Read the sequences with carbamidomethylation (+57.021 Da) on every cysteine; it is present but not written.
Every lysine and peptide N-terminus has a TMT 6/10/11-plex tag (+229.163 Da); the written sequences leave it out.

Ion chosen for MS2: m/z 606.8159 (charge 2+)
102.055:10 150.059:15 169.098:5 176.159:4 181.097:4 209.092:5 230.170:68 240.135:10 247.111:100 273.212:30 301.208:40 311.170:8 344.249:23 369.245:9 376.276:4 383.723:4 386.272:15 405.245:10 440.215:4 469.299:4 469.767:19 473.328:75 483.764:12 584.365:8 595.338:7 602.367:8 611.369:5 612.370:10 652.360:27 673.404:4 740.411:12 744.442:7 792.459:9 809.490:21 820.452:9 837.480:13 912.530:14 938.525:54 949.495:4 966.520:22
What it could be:
1) RPEGPAEPM | 99%
Intensity explained: 53%
Backbone bonds with an ion: 6 of 8
Protein: Protein-tyrosine kinase 2-beta (PTK2B, Q14289)
Species: Homo sapiens
Neutral mass: 1211.617 Da
Order not fixed by the main ion series: P2-E3, G4-P5
Matched peaks: y2 = 247.111 | tag ion = 230.170 | a7 = 938.525 | b4-NH3 = 652.360 | b7 = 966.520 | b1 = 386.272 | y1 = 150.059 | b6 = 837.480 | b7++ = 483.764 | b3 = 612.370 | imm(E) = 102.055 | b6-NH3 = 820.452 | a3 = 584.365 | b3-NH3 = 595.338 | b7-NH3 = 949.495 | b5++ = 383.723

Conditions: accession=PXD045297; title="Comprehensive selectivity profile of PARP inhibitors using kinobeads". Sample source (organism): Homo sapiens. Recorded for this sample: material: lysate mix of HEK293, K-562, HepG2 cells and placenta; method: kinobeads pull-down, TMT labelled. Proteolysis: trypsin.